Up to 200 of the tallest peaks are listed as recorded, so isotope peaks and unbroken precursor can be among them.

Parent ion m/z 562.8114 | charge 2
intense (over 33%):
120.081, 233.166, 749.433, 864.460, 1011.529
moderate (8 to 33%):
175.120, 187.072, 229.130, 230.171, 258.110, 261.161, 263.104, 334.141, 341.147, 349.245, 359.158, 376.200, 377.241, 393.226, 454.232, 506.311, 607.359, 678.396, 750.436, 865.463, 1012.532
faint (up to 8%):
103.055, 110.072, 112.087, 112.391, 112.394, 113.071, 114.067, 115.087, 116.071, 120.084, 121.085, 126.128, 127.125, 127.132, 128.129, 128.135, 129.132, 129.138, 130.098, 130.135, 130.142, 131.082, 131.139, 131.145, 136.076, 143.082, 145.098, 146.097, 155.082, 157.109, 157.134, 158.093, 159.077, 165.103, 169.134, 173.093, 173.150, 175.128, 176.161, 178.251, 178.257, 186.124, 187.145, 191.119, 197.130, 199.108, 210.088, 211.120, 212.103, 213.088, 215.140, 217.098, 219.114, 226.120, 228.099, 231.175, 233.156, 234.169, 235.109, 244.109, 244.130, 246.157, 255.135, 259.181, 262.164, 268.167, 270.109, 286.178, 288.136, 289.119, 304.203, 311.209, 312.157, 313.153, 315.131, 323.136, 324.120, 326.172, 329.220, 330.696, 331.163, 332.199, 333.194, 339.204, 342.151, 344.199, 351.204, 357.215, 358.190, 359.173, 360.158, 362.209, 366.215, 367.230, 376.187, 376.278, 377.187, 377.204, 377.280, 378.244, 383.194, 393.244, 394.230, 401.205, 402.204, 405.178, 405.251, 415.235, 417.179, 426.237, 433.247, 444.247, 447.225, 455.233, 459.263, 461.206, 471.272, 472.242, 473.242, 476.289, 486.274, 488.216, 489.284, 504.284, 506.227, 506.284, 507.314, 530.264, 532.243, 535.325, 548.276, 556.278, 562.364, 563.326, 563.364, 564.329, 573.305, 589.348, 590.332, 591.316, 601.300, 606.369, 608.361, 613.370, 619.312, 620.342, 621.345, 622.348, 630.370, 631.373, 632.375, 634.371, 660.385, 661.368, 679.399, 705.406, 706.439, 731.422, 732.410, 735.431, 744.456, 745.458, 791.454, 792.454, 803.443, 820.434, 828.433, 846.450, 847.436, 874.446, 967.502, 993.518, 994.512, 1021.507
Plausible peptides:
#1 IFDAATLFAR [99%]
Modified residues: none | Calculated monoisotopic mass: 1123.6026 Da | Error: +5.0 ppm | Share of listed intensity explained: 76% | Bonds covered: 9 of 9 | Source protein: tryptophan synthase (Dhaf_0861, B8FX38) | Residues whose order the peaks leave open: none
Annotation: y1 at 175.120 | y2 at 246.157 | y3 at 393.226 | y4 at 506.311 | y5 at 607.359 | y6 at 678.396 | y7 at 749.433 | y8 at 864.460 | y9 at 1011.529 | b2 at 261.161 | b3 at 376.187 | b4 at 447.225 | b6 at 619.312 | y1-H2O at 157.109 | y1-NH3 at 158.093 | y2-NH3 at 229.130 | y3-NH3 at 376.200 | y4-NH3 at 489.284 | y5-H2O at 589.348 | y5-NH3 at 590.332 | y6-H2O at 660.385 | y6-NH3 at 661.368 | y6-H2O 2+ at 330.696 | y7-H2O at 731.422 | y7-NH3 at 732.410 | y7-H2O 2+ at 366.215 | y8-H2O at 846.450 | y8-NH3 at 847.436 | y9-H2O at 993.518 | b6-H2O at 601.300 | a2 at 233.166 | a6 at 591.316 | AA-CO internal at 115.087 | AA internal at 143.082 | AT-CO internal at 145.098 | AT-H2O internal at 155.082 | DA-CO internal at 159.077 | AT internal at 173.093 | DA internal at 187.072 | TL-CO internal at 187.145 | FA-CO internal at 191.119 | TL-H2O internal at 197.130 | TL internal at 215.140 | FA internal at 219.114 | AAT-H2O internal at 226.120 | FD-CO internal at 235.109 | AAT internal at 244.130 | DAA internal at 258.110 | FD internal at 263.104 | ATL-H2O internal at 268.167 | ATL internal at 286.178 | LFA internal at 332.199 | FDA internal at 334.141 | TLF-H2O internal at 344.199 | AATL internal at 357.215 | DAAT internal at 359.158 | TLF internal at 362.209 | FDAA internal at 405.178 | ATLF internal at 433.247 | imm R-NH3 at 112.087 | imm F at 120.081 | reporter ion at 126.128 | reporter ion at 127.125 | reporter ion at 127.132 | reporter ion at 128.129 | reporter ion at 128.135 | reporter ion at 129.132 | reporter ion at 129.138 | reporter ion at 130.135 | reporter ion at 130.142 | reporter ion at 131.139 | reporter ion at 131.145 | imm F M+1 at 121.085 | a2 M+1 at 234.169 | b2 M+1 at 262.164 | DAAT internal M+1 at 360.158 | b3 M+1 at 377.187 | y3-NH3 M+1 at 377.204 | y3 M+1 at 394.230 | y4 M+1 at 507.314 | y5 M+1 at 608.361 | y6 M+1 at 679.399 | y7 M+1 at 750.436 | y8 M+1 at 865.463 | y9 M+1 at 1012.532

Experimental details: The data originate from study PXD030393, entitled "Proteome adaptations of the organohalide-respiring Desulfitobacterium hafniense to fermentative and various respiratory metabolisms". organism=Desulfitobacterium hafniense DCB-2. Sample conditions: strain: DCB-2; material: cells; extract: OFF-Gel peptide fraction; fraction: 05. The proteins underwent trypsin digestion. These are HCD spectra acquired on Orbitrap Fusion Lumos.